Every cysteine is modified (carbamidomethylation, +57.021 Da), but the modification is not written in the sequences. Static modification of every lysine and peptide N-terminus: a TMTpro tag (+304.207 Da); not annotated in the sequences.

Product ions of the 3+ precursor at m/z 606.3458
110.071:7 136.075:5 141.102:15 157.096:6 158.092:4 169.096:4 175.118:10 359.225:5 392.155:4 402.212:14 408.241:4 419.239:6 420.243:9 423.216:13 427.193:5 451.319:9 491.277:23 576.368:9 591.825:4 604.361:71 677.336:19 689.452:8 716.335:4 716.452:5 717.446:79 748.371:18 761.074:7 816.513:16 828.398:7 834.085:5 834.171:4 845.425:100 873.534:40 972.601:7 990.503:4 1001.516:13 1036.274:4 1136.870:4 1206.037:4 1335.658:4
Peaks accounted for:
175.118 → y1 +R
419.239 → y3 +PF
677.336 → y6 +GSN
748.371 → y7 +A
845.425 → y8 +P
423.216 → y8 2+
1001.516 → y10 +GV
420.243 → b1 +D
491.277 → b2 +A
604.361 → b3 +L
717.446 → b4 +L
816.513 → b5 +V
873.534 → b6 +G
972.601 → b7 +V
158.092 → y1-NH3
402.212 → y3-NH3
828.398 → y8-NH3
576.368 → a3
689.452 → a4
141.102 → internal PA-CO
157.096 → internal VG
169.096 → internal PA
427.193 → internal PAGSN
Leading candidate: DALLVGVPAGSNPFR
Conf.: 99%
Modified residues: only the fixed ones
Elemental formula: C76[13C]7H134N20[15N]2O23
Precursor mass error: -0.7 ppm
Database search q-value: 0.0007
Source protein: Guanine nucleotide-binding protein G(I)/G(S)/G(O) subunit gamma-10 (GNG10, P50151)
Species: Homo sapiens
Measured neutral mass: 1816.016 Da
Order taken from the database: G10-N12, P13-F14

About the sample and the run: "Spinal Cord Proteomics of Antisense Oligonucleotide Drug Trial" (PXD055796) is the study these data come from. Organism: Homo sapiens. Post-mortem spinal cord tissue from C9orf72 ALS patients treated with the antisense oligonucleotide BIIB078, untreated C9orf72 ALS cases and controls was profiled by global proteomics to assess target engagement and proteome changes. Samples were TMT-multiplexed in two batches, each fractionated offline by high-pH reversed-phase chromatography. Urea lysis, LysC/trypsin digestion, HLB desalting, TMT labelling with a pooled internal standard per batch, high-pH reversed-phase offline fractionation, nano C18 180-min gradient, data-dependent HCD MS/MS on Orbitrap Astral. Conditions of this sample: run type: fraction series; material: spinal cord tissue; extract: high-pH reversed-phase peptide fraction; fraction: 06. Digestion protease: trypsin. MS2 spectra: HCD, acquired on Orbitrap Astral.